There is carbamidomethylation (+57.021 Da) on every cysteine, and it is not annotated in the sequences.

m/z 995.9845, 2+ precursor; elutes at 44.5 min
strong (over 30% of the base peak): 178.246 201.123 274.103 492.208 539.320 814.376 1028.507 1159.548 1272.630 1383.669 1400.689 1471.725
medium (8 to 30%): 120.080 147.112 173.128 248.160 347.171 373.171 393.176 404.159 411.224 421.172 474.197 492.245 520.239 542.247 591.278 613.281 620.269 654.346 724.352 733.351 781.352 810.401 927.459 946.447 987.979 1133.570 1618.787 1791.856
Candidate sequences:
  VTGDFAQLMTLCDKYTK, firm, 99%
Elemental formula: C87H139N21O28S2 | Theoretical neutral mass: 1989.9540 Da | Precursor error: +0.2 ppm | Backbone bonds with an ion: 15 of 16 | Observed mass: 1989.954 Da
Fragment assignments: 120.080 (immonium F), 147.112 (y1), 173.128 (a2), 201.123 (b2), 248.160 (y2), 274.103 (internal TGD), 347.171 (internal FAQ), 373.171 (b4), 404.159 (internal CDK), 411.224 (y3), 421.172 (internal TGDF), 492.245 (a5), 520.239 (b5), 539.320 (y4), 591.278 (b6), 654.346 (y5), 814.376 (y6), 927.459 (y7), 946.447 (y16(2+)), 1028.507 (y8), 1159.548 (y9), 1272.630 (y10), 1383.669 (y11-17), 1400.689 (y11), 1471.725 (y12), 1618.787 (y13)

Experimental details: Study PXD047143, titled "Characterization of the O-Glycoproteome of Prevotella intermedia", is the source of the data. The sample is from Prevotella intermedia ATCC 25611 = DSM 20706. Sample conditions: strain: ATCC 25611. Protease for the digest: trypsin. Instrument: Orbitrap Fusion Lumos.